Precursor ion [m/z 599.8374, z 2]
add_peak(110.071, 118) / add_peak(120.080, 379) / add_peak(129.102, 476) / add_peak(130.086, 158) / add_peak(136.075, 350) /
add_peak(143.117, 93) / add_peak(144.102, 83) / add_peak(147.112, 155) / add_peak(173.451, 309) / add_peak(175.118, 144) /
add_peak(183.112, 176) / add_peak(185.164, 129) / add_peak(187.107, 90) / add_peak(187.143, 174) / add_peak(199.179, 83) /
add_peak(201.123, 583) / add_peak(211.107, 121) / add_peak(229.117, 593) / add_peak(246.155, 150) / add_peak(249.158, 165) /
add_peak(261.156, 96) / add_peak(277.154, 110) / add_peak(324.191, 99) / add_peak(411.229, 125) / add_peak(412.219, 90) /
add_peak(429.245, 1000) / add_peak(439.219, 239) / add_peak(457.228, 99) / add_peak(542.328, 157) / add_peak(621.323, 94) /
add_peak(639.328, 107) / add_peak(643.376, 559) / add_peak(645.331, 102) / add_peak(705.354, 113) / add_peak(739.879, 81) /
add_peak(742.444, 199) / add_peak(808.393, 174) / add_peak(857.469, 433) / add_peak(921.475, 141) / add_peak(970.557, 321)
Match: EVIDVTLPANK
Confidence: 0.99
Other possibilities: -
Bond coverage: 8 of 10; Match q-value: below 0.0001; From protein: Phenylalanine--tRNA ligase alpha subunit (pheS, A0A3E2VMH8); Observed mass: 1197.660 Da; Residues the ladder does not order: E1-V2, P8-A9
Fragment ions:
147.112 y1
261.156 y2
429.245 y4
542.328 y5
643.376 y6
742.444 y7
857.469 y8
970.557 y9
229.117 b2
457.228 b4
129.102 y1-H2O
130.086 y1-NH3
412.219 y4-NH3
211.107 b2-H2O
324.191 b3-H2O
439.219 b4-H2O
639.328 b6-H2O
201.123 a2

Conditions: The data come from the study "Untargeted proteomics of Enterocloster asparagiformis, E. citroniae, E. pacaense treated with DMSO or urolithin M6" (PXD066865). Recorded for this sample: material: cell lysate; treatment: vehicle (DMSO); time: 4 h. Digestion enzyme: trypsin. Measurements were performed with Orbitrap Fusion as the instrument.